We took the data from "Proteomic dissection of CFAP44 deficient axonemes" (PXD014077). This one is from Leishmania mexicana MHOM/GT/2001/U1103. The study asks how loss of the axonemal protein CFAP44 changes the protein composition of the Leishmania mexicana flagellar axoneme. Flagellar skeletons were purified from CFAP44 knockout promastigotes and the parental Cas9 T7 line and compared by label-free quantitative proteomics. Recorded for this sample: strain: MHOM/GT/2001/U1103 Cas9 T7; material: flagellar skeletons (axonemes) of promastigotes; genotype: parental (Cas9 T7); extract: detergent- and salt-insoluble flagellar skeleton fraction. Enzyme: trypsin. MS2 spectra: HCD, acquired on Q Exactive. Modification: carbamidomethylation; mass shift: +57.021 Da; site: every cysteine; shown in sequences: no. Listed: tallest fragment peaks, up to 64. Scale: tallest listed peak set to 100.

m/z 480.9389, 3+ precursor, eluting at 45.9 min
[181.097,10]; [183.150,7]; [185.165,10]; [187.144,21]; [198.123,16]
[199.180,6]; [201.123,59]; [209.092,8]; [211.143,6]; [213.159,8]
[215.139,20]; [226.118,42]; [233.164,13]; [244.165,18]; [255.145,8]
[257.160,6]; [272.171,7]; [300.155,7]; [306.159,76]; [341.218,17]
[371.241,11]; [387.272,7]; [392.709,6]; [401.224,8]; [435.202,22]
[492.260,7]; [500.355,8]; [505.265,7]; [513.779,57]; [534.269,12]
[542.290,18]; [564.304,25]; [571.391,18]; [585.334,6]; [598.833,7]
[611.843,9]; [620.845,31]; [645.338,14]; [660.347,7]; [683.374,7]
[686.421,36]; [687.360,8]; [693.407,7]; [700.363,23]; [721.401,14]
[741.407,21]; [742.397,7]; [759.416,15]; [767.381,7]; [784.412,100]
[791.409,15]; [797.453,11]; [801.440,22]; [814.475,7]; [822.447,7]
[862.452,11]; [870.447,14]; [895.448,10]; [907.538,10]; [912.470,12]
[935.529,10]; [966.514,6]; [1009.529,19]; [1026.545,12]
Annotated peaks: {"306.159": "y(2)", "435.202": "y(3)", "801.440": "y(6)", "401.224": "y(6)^2", "1026.545": "y(8)", "513.779": "y(8)^2", "564.304": "y(9)^2", "620.845": "y(10)^2", "201.123": "b(2)", "687.360": "y(5)-NH3", "784.412": "y(6)-NH3", "392.709": "y(6)-NH3^2", "912.470": "y(7)-NH3", "1009.529": "y(8)-NH3", "505.265": "y(8)-NH3^2", "611.843": "y(10)-H2O^2", "183.150": "int(PL-CO)", "187.144": "int(LT-CO)", "198.123": "int(PQ-CO)", "211.143": "int(PL)", "215.139": "int(LT)", "226.118": "int(PQ)", "721.401": "int(PQPLRE)"}
Shortlist:
1) SLLTPQPLREMR - firm, 99%
Mods: none
Chemical formula: C62H109N19O18S
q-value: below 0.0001
From protein: Eukaryotic translation initiation factor 5B (LMXM_32_2740, E9B4B4)
Position in protein: 500-511
Order taken from the database: S1-L2, P5-Q6, P7-R9, M11-R12